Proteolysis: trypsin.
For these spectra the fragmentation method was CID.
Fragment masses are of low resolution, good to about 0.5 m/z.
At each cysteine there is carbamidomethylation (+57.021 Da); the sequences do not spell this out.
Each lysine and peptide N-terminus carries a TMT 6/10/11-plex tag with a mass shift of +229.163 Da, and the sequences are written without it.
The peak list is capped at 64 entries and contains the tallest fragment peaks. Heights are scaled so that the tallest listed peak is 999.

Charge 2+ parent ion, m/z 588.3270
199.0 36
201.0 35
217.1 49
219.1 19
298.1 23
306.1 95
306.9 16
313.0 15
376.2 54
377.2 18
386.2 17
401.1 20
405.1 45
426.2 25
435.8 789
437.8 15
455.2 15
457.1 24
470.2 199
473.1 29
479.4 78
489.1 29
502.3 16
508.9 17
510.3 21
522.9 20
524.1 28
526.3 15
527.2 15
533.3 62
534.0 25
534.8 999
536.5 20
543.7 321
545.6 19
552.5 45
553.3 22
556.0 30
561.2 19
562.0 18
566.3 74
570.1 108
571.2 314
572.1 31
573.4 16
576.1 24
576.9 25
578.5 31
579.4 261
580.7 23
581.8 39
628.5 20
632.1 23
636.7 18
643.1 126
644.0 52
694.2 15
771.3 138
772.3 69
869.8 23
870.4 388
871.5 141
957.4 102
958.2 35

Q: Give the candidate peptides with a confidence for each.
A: NLSVQVSEA - 99%

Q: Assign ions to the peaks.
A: {"y3+": 306.1, "y4+": 405.1, "y5+": 533.3, "y6+": 632.1, "b2+": 457.1, "b4+": 643.1, "b5+": 771.3, "b6+": 870.4, "b7+": 957.4, "y2-H2O+": 201.0, "prec-H2O++": 579.4, "b4+ isotope": 644.0, "b5+ isotope": 772.3, "b6+ isotope": 871.5, "b7+ isotope": 958.2}

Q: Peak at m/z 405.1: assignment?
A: What appears at m/z 405.1 is y4+, namely the last 4 residues (VSEA), charge 1+.

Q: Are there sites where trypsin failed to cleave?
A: The peptide contains none.